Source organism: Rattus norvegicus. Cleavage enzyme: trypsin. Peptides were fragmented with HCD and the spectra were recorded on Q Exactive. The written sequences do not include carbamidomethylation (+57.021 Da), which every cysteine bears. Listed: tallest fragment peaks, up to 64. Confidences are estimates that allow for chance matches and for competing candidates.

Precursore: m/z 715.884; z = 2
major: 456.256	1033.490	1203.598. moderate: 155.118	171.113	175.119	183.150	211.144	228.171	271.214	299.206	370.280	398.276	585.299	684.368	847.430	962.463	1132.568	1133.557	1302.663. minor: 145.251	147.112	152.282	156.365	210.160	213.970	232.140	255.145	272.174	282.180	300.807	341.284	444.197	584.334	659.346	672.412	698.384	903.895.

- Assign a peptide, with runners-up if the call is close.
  {"KVAVADYVEPSPR": "99%"}

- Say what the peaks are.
  y1: 175.119
y2: 272.174
y4: 456.256
y5: 585.299
y6: 684.368
y7: 847.430
y8: 962.463
y9: 1033.490
y10: 1132.568
y11: 1203.598
y12: 1302.663
b2: 228.171
b3: 299.206
b4: 398.276
b6: 584.334
y2-17: 255.145
b2-18: 210.160
b2-17: 211.144
b3-17: 282.180
a3: 271.214
a4: 370.280
int. VA: 171.113